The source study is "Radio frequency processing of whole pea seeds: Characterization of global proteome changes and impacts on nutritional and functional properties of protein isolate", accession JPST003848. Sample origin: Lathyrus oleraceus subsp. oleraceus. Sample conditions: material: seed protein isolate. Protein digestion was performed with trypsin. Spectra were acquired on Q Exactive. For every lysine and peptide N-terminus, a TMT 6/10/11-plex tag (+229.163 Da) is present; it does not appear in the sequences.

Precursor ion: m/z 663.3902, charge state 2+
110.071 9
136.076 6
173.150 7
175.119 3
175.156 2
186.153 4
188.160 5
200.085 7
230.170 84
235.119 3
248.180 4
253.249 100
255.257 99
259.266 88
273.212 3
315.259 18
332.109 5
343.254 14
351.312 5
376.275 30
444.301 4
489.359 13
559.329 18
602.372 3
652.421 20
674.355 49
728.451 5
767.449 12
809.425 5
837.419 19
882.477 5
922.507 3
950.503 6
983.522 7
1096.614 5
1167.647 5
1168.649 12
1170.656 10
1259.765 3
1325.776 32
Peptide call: LTDDYIK
Confidence: 99%
Next best: none close
Modified residues: only the fixed ones
Calculated monoisotopic mass: 1324.7644 Da
Bonds covered: 6 of 6
Source protein: Ribosome-recycling factor, chloroplastic (KIW84_061683, A0A9D4W348)
Organism: Pisum sativum
Stretches of unproven order: none
Explained peaks:
230.170: tag ion
674.355: b4
1325.776: prec
376.275: y1
652.421: y3
837.419: b5
315.259: a1
559.329: b3
343.254: b1
489.359: y2
767.449: y4
983.522: y6
950.503: b6
136.076: immonium Y
332.109: int(TDD)
809.425: a5
882.477: y5
444.301: b2
922.507: a6